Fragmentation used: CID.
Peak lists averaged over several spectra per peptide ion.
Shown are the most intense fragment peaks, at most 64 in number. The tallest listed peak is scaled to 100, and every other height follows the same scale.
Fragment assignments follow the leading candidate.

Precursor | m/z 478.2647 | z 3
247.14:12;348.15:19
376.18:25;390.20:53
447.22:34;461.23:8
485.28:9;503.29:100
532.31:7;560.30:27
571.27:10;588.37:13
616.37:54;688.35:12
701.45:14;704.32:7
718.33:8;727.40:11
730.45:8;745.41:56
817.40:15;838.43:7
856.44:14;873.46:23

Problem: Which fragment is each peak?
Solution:
503.29: y4
745.41: y6
616.37: y5
390.20: y3
447.22: b4
560.30: b5
376.18: b3
873.46: y7
348.15: int. FEA
817.40: b7
856.44: y7-17
247.14: b2
688.35: b6
727.40: y6-18
485.28: y4-18
461.23: int. FEAI
532.31: a5

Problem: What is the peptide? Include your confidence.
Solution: VFEAIQELLSQR
Probability correct: 99%